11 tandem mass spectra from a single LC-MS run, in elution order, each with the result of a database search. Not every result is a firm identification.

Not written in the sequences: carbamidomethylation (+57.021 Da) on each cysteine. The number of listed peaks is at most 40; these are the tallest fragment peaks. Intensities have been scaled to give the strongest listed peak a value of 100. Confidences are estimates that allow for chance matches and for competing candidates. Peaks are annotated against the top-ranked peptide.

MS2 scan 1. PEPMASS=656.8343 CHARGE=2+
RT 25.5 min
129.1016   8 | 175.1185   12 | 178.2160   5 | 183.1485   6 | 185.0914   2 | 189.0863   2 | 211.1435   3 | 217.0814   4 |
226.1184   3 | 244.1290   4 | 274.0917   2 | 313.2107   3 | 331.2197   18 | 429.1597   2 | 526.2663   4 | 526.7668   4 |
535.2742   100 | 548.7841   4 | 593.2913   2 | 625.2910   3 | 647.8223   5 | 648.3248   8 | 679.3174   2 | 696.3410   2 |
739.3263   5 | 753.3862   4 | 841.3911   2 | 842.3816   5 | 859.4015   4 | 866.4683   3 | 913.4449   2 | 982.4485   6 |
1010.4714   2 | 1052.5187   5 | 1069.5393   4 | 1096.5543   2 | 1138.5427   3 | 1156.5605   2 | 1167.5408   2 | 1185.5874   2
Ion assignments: 175.1185: y1 +R, 331.2197: y2 +R, 696.3410: y5 +SYD, 859.4015: y6 +Y, 1069.5393: y8 +PI, 535.2742: y8++, 244.1290: b2 +KD, 982.4485: b8, 1138.5427: b9 +R, 313.2107: y2-H2O, 679.3174: y5-NH3, 841.3911: y6-H2O, 842.3816: y6-NH3, 1052.5187: y8-NH3, 526.2663: y8-H2O++, 1167.5408: y9-NH3, 226.1184: b2-H2O, 647.8223: precursor-H2O++, 648.3248: precursor-NH3++, 183.1485: int PI-CO, 211.1435: int PI, 739.3263: int PIYSYD, 526.7668: y8-H2O++ isotope
Suggested sequence: KDPIYSYDRR, very strong
Modified residues: none; Molecular formula: C58H89N17O18; Explained intensity: 80%; Species: Homo sapiens

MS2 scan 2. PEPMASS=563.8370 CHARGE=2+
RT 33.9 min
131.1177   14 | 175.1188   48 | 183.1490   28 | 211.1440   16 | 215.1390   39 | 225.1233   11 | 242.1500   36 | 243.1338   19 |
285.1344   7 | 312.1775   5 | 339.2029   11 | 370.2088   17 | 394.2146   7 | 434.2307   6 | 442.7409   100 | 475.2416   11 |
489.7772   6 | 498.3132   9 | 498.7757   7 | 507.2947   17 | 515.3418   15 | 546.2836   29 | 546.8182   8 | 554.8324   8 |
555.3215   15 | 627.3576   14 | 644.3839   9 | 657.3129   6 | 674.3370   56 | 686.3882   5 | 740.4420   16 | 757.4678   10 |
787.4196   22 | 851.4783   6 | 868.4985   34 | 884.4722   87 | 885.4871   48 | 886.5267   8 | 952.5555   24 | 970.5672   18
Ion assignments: 175.1188: y1 +R, 515.3418: y4 +ALR, 644.3839: y5 +E, 757.4678: y6 +L, 507.2947: y8++ +QQ, 242.1500: b2 +LQ, 370.2088: b3 +Q, 952.5555: b8, 498.3132: y4-NH3, 627.3576: y5-NH3, 740.4420: y6-NH3, 868.4985: y7-NH3, 225.1233: b2-NH3, 554.8324: precursor-H2O++, 555.3215: precursor-NH3++
Suggested sequence: LQQLEALRR, very strong
Modified residues: none; Molecular formula: C48H87N17O14; Explained intensity: 33%; Species: Homo sapiens
Probable co-eluting peptide: LEPLQAYHR [z=2] - 243.1338: b2, 312.1775: y2, 475.2416: y3, 674.3370: y5, 787.4196: y6, 884.4722: y7

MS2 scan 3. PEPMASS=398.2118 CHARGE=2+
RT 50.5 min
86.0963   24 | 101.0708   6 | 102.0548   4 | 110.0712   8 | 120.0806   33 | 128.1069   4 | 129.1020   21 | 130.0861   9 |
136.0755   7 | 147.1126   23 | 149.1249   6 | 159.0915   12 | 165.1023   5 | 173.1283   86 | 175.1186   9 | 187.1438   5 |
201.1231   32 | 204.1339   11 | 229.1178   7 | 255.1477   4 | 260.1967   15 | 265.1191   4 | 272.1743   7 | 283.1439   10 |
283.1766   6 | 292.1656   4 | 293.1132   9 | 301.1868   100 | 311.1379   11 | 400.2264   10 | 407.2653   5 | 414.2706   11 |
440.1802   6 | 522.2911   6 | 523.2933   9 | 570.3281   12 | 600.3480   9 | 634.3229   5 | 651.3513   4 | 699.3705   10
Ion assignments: 147.1126: y1 +K, 129.1020: y1-H2O, 130.0861: y1-NH3, 283.1439: b3-NH3, 272.1743: a3, 120.0806: immonium F
Suggested sequence: KGNAFMK, weak

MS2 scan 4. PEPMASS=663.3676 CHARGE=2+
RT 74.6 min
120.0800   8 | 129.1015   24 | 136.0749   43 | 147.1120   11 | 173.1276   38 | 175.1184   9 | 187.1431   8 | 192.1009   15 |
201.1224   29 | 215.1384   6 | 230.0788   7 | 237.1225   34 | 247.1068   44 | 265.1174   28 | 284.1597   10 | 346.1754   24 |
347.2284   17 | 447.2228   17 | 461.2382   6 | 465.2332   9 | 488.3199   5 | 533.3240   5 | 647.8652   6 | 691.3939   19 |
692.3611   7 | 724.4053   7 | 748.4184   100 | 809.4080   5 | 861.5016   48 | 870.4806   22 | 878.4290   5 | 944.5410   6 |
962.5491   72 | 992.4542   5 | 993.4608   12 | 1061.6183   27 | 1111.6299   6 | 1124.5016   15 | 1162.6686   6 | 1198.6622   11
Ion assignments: 147.1120: y1 +K, 347.2284: y3 +TV, 533.3240: y5 +SV, 691.3939: y7 +GT, 748.4184: y8 +G, 861.5016: y9 +L, 962.5491: y10 +T, 1061.6183: y11 +V, 1162.6686: y12 +T, 265.1174: b2 +YT, 465.2332: b4 +VT, 692.3611: b7 +LGG, 129.1015: y1-H2O, 944.5410: y10-H2O, 247.1068: b2-H2O, 346.1754: b3-H2O, 447.2228: b4-H2O, 237.1225: a2, 173.1276: int TV-CO, 187.1431: int TL-CO, 201.1224: int TV, 215.1384: int TL, 136.0749: immonium Y
Suggested sequence: YTVTLGGTSVTVK, very strong
Modified residues: none; Molecular formula: C59H100N14O20; Explained intensity: 80%; Species: Homo sapiens

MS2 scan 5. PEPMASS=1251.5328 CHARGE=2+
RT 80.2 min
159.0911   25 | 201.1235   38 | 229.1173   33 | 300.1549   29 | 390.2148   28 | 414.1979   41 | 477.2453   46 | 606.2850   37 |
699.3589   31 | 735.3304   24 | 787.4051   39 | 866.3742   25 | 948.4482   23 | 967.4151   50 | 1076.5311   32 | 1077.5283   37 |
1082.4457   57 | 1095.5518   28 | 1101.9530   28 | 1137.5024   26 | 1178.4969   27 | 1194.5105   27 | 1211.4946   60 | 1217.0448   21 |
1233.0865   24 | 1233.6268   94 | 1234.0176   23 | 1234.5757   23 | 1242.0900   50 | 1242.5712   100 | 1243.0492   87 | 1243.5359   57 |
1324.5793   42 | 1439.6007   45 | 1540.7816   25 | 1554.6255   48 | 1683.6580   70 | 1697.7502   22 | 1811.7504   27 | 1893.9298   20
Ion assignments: 390.2148: y3 +GWK, 477.2453: y4 +S, 606.2850: y5 +E, 735.3304: y6 +E, 866.3742: y7 +M, 967.4151: y8 +T, 1082.4457: y9 +D, 1211.4946: y10 +E, 1324.5793: y11 +I, 1439.6007: y12 +D, 1554.6255: y13 +D, 1683.6580: y14 +E, 1811.7504: y15 +K, 1101.9530: y18++ +NYN, 229.1173: b2 +DI, 300.1549: b3 +A, 414.1979: b4 +N, 948.4482: b8, 1178.4969: b10 +DD, 201.1235: a2, 159.0911: immonium W
Suggested sequence: DIANYNKEDDIEDTMEESGWK, very strong
Modified residues: none; Molecular formula: C105H156N26O43S; Explained intensity: 51%; Species: Homo sapiens

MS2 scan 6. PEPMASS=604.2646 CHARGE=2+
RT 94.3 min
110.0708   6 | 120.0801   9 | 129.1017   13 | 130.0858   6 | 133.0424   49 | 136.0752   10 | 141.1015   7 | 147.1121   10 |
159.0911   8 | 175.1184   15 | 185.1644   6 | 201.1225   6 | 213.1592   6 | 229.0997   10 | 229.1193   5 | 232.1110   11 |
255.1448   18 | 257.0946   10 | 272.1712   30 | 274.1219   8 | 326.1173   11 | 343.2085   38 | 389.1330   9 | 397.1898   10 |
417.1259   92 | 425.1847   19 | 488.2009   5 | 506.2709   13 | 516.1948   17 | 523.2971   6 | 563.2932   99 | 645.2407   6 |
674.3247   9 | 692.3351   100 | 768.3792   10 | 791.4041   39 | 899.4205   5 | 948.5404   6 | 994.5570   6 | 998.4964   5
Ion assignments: 147.1121: y1 +K, 563.2932: y4 +MRE, 692.3351: y5 +E, 516.1948: b4, 645.2407: b5 +E, 129.1017: y1-H2O, 130.0858: y1-NH3, 674.3247: y5-H2O
Suggested sequence: EQEEEMREK, strong
Modified residues: none; Molecular formula: C47H78N14O21S; Explained intensity: 35%; Species: Homo sapiens

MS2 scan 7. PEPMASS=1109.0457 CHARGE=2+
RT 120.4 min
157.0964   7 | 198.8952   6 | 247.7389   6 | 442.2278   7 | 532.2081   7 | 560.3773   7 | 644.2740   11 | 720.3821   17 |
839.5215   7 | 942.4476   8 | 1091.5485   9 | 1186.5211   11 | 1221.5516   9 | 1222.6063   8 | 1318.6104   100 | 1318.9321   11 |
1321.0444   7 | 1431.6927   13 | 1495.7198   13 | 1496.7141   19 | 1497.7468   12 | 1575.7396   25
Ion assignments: 1221.5516: y11, 1318.6104: y12 +P, 1431.6927: y13 +L, 1575.7396: y15 +GS, 442.2278: b5, 1495.7198: b16, 1496.7141: b16 isotope
Suggested sequence: VTSGPSLGSLPPAAMESMESLR, strong
Modified residues: none; Molecular formula: C93H157N25O33S2; Explained intensity: 58%; Species: Homo sapiens

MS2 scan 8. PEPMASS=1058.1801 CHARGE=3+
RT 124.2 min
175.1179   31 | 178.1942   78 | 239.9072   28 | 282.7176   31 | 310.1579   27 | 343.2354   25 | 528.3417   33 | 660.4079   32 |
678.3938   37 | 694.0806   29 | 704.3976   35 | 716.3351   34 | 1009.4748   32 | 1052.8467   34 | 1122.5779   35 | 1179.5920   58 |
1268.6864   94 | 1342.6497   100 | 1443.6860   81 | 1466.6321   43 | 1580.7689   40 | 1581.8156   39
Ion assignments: 175.1179: y1 +R, 678.3938: y5, 1009.4748: y8 +DTD, 1122.5779: y9 +L, 1179.5920: y10 +G, 1342.6497: y11 +Y, 1443.6860: y12 +T, 1580.7689: y13 +H, 716.3351: b6, 343.2354: a3
Suggested sequence: KIESEEYEEALSLAHTYGLDTDLVYQR, strong
Modified residues: none; Molecular formula: C140H214N34O50; Explained intensity: 48%; Species: Homo sapiens

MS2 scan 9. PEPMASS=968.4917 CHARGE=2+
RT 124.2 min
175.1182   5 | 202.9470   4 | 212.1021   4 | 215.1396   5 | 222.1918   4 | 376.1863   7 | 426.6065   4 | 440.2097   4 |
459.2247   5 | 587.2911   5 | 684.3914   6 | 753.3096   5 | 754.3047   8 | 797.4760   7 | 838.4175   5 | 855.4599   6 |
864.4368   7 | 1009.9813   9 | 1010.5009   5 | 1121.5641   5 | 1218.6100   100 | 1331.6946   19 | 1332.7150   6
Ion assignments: 175.1182: y1 +R, 1121.5641: y11, 1218.6100: y12 +P, 1331.6946: y13 +I, 376.1863: b3 +FDL, 459.2247: b4-H2O, 215.1396: int LT
Suggested sequence: FDLTQIPAGEAVTAAEFR, strong
Modified residues: none; Molecular formula: C87H134N22O28; Explained intensity: 62%

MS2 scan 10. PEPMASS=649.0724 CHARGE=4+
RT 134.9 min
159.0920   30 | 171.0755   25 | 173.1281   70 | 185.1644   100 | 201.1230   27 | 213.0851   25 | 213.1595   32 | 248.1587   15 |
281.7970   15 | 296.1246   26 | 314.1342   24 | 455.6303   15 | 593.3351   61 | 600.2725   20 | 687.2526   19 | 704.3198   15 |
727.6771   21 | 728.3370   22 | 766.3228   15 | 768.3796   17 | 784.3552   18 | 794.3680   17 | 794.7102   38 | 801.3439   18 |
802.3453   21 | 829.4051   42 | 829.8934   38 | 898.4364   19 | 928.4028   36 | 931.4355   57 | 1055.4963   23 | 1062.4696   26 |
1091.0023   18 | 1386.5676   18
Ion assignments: 248.1587: y2 +TK, 784.3552: y6, 931.4355: y7 +F, 1062.4696: y8 +M, 600.2725: y9++ +H, 829.4051: y13++, 1055.4963: y16++ +WEH, 1091.0023: y17++ +A, 727.6771: y17+++, 794.3680: y19+++ +SL, 213.1595: b2 +VL, 185.1644: a2, 173.1281: int LS-CO, 201.1230: int LS, 159.0920: immonium W
Suggested sequence: VLSLAWEHPFLTHMFCTFQTK, strong
Modified residues: only the fixed ones; Molecular formula: C122H177N29O30S2; Explained intensity: 53%; Species: Homo sapiens

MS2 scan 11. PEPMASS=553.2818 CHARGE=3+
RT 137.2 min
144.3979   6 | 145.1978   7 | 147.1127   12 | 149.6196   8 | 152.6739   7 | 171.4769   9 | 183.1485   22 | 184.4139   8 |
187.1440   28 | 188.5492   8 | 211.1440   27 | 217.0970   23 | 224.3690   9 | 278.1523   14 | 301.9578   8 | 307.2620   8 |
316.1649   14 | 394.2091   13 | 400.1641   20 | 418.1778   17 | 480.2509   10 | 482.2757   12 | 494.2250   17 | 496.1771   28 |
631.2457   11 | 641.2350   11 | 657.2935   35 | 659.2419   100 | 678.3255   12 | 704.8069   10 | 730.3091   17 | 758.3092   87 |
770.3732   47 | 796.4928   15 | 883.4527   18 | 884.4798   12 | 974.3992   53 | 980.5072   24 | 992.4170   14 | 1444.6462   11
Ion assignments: 147.1127: y1 +K, 278.1523: y2 +M, 494.2250: y4 +SE, 657.2935: y5 +Y, 770.3732: y6 +I, 883.4527: y7 +L, 980.5072: y8 +P, 418.1778: b4, 678.3255: b6 +IF, 400.1641: b4-H2O
Suggested sequence: ACSVIFPLIYSEMK, very strong
Modified residues: only the fixed ones; Molecular formula: C76H120N16O21S2; Explained intensity: 27%; Species: Homo sapiens

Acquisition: Biological source: Homo sapiens. Proteins were subjected to digestion with trypsin. Instrument | Orbitrap Fusion Lumos.